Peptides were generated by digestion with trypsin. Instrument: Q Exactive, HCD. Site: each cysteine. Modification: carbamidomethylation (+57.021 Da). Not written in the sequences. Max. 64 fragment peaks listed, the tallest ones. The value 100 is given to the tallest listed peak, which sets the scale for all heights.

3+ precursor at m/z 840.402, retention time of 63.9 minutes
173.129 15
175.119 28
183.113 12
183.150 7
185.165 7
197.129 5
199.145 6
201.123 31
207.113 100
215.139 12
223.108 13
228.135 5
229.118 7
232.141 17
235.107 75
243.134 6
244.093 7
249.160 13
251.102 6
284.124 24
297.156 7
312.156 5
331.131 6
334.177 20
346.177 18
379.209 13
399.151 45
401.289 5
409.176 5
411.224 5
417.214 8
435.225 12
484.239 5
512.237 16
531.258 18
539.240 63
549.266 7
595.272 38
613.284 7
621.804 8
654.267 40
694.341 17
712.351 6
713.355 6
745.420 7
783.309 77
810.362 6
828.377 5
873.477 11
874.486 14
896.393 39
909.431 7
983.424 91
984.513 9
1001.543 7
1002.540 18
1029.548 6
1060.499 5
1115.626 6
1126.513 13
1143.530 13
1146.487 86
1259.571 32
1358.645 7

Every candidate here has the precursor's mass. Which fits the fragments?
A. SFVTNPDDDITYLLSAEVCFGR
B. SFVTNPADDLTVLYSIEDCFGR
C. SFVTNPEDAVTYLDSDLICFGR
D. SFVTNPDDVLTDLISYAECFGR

Option B, SFVTNPADDLTVLYSIEDCFGR.

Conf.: very high
Assigned peaks:
ion	m/z
VT-CO internal	173.13
y1	175.12
VT-H2O internal	183.11
LT-H2O internal	197.13
VT internal	201.12
a2	207.11
LT internal	215.14
YS-CO internal	223.11
DL internal	229.12
y2	232.14
b2	235.11
IE internal	243.13
YS internal	251.10
PAD internal	284.12
b3	334.18
y3	379.21
PADD internal	399.15
b4-H2O	417.21
b4	435.23
PADDL internal	512.24
b5-H2O	531.26
y4	539.24
b5	549.27
PADDLT internal	613.28
y5	654.27
y6	783.31
y7	896.39
y8	983.42
b10	1060.50
b11-H2O	1143.53
y9	1146.49
y10	1259.57
y11	1358.65